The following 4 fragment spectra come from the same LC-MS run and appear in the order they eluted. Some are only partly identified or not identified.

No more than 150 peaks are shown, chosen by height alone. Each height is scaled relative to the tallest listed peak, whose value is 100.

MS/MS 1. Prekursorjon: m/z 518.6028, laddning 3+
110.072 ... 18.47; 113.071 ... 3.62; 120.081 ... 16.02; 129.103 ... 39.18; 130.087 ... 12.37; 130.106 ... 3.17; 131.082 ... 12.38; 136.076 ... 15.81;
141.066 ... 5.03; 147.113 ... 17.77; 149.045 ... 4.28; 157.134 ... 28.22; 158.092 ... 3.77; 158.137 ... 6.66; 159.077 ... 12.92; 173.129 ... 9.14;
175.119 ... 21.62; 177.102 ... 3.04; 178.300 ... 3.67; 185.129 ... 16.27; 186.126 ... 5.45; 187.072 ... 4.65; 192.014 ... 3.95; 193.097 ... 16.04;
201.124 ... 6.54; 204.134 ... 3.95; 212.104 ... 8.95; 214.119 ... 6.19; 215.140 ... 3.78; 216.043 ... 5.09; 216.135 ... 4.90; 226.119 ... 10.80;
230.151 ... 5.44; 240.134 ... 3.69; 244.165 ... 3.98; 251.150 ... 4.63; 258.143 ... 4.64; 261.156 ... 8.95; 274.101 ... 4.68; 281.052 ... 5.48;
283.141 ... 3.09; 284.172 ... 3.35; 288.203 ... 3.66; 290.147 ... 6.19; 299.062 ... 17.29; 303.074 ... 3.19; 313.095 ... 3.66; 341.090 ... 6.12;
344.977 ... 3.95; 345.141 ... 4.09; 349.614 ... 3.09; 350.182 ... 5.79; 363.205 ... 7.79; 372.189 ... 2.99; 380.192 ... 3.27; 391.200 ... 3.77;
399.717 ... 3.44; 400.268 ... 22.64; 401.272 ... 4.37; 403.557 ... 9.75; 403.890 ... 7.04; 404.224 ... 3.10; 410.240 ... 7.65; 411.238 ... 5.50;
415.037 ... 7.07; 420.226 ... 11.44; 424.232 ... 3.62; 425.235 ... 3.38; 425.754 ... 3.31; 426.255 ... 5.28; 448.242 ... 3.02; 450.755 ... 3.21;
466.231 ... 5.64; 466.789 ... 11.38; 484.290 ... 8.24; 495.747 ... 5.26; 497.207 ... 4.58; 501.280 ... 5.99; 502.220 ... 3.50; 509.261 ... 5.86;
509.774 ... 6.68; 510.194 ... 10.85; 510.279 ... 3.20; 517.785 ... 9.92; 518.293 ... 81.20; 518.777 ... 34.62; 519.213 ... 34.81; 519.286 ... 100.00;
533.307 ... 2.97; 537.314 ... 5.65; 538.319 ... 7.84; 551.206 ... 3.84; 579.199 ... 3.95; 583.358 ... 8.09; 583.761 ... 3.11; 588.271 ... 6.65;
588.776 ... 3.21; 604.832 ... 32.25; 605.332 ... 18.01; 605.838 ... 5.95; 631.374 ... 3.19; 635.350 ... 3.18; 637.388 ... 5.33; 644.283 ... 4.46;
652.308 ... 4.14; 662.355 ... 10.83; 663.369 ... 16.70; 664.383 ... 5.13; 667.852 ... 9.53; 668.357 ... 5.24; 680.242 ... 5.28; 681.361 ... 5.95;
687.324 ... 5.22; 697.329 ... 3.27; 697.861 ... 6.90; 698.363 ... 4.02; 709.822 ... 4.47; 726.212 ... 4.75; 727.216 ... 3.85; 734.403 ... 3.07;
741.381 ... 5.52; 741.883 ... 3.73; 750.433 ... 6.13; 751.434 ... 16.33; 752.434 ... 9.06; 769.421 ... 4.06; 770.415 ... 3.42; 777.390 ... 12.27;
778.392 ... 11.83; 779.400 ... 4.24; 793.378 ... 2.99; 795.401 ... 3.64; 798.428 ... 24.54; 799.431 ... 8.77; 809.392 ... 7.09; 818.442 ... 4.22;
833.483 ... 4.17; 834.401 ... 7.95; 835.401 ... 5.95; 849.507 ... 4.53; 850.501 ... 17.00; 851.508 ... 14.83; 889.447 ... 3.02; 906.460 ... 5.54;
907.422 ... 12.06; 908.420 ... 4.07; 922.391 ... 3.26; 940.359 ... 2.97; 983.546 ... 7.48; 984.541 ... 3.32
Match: ASADPQGKPWDPKR at M+1
Reliability: 99%
Close rivals: nothing close
Modifications: none
Interpreted peaks: 131.082 -> a2 | 141.066 -> b2-H2O | 158.092 -> y1-NH3 | 159.077 -> b2 | 175.119 -> y1 | 212.104 -> b3-H2O | 283.141 -> int. PQG | 345.141 -> b4 | 391.200 -> y6-NH3++ | 399.717 -> y6++ | 400.268 -> y3 | 401.272 -> y3 M+1 | 411.238 -> int. PQGK | 604.832 -> y10++ | 605.332 -> y10++ M+1 | 605.838 -> y10++ M+2 | 697.861 -> y12++ | 698.363 -> y12++ M+1 | 741.381 -> y13++ | 741.883 -> y13++ M+1 | 798.428 -> y6 | 799.431 -> y6 M+1 | 983.546 -> y8 | 984.541 -> y8 M+1

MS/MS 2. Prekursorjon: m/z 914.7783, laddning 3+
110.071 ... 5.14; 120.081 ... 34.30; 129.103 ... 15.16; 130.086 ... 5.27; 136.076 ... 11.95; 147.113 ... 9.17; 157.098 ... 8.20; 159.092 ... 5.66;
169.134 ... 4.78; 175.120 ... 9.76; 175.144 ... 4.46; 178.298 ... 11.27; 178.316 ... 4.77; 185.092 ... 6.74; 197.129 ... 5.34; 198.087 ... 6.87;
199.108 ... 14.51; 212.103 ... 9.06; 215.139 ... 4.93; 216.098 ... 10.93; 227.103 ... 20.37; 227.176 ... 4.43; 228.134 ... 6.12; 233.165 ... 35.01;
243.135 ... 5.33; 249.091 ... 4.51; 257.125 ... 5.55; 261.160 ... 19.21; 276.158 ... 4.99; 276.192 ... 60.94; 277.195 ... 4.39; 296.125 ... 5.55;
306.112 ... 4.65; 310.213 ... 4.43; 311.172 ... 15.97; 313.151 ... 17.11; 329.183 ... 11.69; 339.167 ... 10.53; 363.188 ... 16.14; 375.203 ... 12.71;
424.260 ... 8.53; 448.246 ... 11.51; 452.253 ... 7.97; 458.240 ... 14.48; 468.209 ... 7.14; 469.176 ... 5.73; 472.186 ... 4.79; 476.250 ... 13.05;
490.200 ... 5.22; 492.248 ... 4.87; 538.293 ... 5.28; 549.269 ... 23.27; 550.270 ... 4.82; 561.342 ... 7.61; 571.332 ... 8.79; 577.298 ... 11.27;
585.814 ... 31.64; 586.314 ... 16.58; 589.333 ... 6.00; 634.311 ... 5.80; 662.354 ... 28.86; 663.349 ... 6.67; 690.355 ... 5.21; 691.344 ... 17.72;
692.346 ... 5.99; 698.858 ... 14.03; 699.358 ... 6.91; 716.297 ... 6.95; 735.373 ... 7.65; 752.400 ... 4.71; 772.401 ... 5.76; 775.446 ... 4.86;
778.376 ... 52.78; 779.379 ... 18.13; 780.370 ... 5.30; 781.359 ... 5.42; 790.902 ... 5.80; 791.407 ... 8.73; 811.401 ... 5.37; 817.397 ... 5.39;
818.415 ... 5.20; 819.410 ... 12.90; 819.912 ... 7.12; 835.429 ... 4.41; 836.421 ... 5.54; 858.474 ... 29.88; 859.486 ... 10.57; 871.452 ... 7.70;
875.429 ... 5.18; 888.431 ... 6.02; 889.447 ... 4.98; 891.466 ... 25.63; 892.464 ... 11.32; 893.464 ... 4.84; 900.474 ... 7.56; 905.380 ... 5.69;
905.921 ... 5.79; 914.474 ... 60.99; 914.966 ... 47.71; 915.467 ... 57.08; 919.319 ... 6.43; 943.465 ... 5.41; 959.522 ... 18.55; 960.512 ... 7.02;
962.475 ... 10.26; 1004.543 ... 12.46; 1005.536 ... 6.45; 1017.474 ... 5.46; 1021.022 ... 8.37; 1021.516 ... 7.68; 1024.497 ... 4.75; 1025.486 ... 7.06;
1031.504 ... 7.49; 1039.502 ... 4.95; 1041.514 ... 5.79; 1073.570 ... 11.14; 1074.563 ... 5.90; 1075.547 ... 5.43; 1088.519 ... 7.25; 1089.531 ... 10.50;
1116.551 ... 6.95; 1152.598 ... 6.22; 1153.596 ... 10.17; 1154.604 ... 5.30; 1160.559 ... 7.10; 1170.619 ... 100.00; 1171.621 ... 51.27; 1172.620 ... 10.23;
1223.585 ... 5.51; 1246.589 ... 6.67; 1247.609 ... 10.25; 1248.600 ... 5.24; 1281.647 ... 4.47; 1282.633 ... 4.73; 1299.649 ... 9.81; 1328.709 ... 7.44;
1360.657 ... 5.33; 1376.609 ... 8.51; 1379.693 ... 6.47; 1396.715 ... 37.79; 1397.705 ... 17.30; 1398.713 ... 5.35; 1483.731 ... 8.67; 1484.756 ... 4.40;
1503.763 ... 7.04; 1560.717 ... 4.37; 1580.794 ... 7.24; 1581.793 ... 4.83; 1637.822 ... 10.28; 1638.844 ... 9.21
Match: FLNTLYTMGPSPE(+57.02)PNM(+15.99)TILWSEK
Reliability: 25%
Close rivals: FLNTLYTM(+57.02)GPSPEPNM(+15.99)TILWSEK - 10%
The fragments leave the site open.
Interpreted peaks under the best match: 120.081 -> Imm-F | 129.103 -> y1-H2O | 130.086 -> y1-NH3 | 136.076 -> Imm-Y | 147.113 -> y1 | 159.092 -> Imm-W | 233.165 -> a2 | 261.160 -> b2 | 276.158 -> y2 | 311.172 -> int. LNT-H2O | 329.183 -> int. LNT | 339.167 -> int. GPSP | 363.188 -> y3 | 375.203 -> b3 | 458.240 -> b4-H2O | 468.209 -> int. PSPE(+57.02) | 476.250 -> b4 | 492.248 -> int. NTLY | 549.269 -> y4 | 550.270 -> y4 M+1 | 561.342 -> a5 | 571.332 -> b5-H2O | 589.333 -> b5 | 662.354 -> y5 | 735.373 -> b6-NH3 | 752.400 -> b6 | 775.446 -> y6 | 835.429 -> b7-H2O | 836.421 -> b7-NH3 | 858.474 -> y7-H2O | 959.522 -> y8-CH4SO | 1024.497 -> b9-NH3 | 1041.514 -> b9 | 1073.570 -> y9-CH4SO | 1170.619 -> y10-CH4SO | 1171.621 -> y10-CH4SO M+1 | 1172.620 -> y10-CH4SO M+2 | 1637.822 -> y14-CH4SO

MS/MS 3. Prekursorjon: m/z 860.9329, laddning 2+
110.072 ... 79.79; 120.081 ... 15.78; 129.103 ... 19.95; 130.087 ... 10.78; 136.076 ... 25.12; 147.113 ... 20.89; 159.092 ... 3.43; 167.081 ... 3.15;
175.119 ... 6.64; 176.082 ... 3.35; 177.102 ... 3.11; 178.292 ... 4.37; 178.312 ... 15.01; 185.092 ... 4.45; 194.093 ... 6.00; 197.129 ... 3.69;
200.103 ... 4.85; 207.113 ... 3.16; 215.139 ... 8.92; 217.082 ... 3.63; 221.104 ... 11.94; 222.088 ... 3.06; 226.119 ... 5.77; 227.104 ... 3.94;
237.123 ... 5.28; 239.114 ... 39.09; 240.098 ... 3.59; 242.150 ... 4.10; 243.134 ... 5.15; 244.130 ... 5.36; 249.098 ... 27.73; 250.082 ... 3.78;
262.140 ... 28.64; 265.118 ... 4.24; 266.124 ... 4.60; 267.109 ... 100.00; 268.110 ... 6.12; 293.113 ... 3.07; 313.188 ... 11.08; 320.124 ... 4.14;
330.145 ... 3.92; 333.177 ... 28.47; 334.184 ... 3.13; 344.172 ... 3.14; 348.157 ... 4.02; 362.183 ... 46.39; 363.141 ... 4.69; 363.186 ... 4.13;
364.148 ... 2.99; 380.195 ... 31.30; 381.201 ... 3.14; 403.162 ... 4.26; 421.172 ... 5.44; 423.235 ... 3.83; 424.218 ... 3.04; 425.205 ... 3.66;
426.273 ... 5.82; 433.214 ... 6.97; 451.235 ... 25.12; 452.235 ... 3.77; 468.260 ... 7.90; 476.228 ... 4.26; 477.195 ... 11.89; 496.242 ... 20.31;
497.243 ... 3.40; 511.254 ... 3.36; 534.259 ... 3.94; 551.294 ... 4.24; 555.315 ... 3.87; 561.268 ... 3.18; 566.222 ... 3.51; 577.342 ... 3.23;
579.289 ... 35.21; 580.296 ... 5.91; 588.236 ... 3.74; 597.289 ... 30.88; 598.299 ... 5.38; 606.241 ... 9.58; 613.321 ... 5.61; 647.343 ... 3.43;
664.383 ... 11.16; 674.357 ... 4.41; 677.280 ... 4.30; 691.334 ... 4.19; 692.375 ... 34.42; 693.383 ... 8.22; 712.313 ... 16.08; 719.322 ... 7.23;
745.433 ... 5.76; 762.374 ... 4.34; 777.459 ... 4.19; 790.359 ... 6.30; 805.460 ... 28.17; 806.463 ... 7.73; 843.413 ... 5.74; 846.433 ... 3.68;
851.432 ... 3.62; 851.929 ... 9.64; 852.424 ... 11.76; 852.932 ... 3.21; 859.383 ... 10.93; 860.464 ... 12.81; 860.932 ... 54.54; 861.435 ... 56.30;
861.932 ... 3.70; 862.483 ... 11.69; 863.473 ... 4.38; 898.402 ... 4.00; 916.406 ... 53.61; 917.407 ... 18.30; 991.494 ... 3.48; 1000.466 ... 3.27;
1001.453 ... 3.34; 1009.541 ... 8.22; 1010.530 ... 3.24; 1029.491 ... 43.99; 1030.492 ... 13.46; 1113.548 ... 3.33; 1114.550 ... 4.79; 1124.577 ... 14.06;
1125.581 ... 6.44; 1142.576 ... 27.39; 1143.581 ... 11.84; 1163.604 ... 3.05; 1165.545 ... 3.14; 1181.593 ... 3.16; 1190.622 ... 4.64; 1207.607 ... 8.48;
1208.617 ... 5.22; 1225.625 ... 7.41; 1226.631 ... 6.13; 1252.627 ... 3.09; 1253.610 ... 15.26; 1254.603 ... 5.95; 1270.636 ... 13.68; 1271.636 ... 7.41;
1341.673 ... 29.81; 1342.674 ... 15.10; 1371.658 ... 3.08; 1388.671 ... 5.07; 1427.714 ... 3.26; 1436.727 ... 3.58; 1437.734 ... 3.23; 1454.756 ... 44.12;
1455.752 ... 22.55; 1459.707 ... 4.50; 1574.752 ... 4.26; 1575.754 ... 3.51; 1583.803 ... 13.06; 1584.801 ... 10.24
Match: none found

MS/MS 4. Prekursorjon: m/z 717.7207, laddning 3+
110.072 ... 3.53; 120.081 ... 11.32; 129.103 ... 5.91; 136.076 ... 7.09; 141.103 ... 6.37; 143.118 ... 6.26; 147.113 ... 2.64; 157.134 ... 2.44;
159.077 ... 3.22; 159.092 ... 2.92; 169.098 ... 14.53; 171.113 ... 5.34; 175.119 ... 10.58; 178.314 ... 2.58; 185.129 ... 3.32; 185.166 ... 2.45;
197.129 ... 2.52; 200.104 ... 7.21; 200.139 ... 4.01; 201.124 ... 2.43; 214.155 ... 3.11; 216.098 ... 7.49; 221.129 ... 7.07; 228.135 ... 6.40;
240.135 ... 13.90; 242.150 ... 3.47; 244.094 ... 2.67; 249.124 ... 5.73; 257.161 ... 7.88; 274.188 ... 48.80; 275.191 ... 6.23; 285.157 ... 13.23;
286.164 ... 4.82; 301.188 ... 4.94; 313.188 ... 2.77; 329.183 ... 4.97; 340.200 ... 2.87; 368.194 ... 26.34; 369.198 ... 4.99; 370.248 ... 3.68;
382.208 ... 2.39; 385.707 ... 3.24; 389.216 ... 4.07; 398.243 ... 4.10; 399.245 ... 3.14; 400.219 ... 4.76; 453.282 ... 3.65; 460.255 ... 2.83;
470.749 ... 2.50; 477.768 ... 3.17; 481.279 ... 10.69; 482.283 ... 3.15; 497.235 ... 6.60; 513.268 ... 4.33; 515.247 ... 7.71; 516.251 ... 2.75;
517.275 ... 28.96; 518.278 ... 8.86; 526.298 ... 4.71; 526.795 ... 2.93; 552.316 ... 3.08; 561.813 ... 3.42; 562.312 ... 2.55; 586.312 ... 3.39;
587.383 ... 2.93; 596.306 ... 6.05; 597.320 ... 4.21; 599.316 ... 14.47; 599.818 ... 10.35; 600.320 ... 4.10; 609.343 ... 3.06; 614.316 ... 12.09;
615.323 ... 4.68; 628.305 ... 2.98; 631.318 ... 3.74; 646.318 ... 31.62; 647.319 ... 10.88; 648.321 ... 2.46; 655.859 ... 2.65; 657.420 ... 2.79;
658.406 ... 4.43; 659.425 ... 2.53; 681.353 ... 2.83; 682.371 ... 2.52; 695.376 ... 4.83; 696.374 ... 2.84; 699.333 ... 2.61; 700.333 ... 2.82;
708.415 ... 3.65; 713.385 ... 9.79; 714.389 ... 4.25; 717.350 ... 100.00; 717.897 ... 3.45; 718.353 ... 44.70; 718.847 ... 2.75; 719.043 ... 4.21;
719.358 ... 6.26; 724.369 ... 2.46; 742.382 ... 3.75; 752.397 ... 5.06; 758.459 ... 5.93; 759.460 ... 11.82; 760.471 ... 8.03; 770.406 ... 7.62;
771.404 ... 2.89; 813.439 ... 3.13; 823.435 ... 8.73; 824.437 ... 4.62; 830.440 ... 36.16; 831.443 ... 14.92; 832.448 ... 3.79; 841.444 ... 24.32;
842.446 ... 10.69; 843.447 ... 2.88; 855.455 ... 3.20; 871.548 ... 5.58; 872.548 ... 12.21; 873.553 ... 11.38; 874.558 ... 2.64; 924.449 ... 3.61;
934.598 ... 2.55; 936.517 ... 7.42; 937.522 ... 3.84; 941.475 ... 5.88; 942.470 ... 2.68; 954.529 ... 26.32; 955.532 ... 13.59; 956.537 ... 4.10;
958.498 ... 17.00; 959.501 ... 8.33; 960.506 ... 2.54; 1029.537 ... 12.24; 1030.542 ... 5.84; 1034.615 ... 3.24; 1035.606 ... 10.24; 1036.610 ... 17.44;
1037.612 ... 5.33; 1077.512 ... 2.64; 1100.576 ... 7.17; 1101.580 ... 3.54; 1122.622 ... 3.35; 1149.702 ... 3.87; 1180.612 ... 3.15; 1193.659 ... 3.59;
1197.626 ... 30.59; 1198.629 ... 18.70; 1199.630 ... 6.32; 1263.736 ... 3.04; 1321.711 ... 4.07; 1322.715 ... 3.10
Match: unknown

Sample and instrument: The proteins were cleaved with trypsin. For these measurements the instrument was Orbitrap Fusion Lumos and fragmentation was done by HCD.